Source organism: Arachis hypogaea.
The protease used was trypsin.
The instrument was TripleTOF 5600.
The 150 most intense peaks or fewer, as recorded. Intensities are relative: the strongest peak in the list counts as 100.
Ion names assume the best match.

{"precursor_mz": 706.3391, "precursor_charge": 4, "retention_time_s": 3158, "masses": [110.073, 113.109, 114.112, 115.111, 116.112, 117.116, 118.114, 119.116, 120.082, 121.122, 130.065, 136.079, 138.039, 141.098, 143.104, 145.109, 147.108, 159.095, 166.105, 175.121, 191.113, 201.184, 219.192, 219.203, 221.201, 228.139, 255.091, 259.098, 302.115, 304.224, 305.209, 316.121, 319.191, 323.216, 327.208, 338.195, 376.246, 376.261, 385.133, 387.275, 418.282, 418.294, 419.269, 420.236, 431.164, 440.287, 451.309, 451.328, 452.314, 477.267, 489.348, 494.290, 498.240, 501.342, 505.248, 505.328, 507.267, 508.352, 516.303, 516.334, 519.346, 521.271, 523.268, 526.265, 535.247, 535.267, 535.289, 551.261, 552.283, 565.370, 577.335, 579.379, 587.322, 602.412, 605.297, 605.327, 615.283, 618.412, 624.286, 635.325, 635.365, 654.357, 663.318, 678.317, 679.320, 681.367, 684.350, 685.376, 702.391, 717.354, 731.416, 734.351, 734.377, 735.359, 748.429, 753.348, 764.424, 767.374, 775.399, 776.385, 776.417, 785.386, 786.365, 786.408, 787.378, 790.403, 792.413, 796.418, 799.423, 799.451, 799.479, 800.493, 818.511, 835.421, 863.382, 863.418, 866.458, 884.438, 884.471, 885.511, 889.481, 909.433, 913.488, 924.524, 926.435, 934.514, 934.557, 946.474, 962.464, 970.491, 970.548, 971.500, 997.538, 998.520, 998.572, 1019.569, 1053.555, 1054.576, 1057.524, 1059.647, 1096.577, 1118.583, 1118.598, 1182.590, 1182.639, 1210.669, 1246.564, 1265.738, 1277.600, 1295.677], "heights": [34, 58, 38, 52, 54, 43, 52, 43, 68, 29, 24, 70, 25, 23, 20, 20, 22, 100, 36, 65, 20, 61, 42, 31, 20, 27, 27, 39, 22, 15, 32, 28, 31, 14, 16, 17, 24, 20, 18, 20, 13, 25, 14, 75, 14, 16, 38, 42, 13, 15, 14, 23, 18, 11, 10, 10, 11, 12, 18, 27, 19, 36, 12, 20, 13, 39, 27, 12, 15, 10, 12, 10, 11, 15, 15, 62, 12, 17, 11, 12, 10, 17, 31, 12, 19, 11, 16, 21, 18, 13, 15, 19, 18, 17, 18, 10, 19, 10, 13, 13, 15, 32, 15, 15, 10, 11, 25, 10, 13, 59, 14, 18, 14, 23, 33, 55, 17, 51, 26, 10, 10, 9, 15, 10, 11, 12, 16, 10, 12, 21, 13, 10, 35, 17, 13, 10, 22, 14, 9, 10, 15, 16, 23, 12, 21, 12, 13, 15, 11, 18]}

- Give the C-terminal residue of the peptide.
  R (arginine).

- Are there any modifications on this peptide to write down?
  Yes, specifically an iTRAQ 8-plex tag on the N-terminus and oxidation on M13.

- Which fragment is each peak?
  175.121 y1, 387.275 y3, 702.391 y5, 799.451 y6, 913.488 y7, 970.491 y8, 420.236 b1, 477.267 b2, 605.327 b3, 734.351 b4, 863.418 b5, 962.464 b6, 1277.600 b9, 685.376 y5-NH3, 1053.555 y9-CH4SO, 1182.590 y10-CH4SO, 615.283 y10-NH3++, 1295.677 y11-CH4SO, 587.322 b3-H2O, 717.354 b4-NH3, 577.335 a3, 835.421 a5, 159.095 imm(W), 113.109 reporter, 114.112 reporter, 115.111 reporter, 116.112 reporter, 117.116 reporter, 118.114 reporter, 119.116 reporter, 121.122 reporter, 735.359 b4 M+1, 971.500 y8 M+1

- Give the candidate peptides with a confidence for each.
  (itraq8)-DGQEEVAEDWLEM(ox)GNPWEIVR [0.98]

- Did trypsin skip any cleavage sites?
  Missed sites: 0.

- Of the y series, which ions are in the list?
  y1, y3, y5, y6, y7 and y8.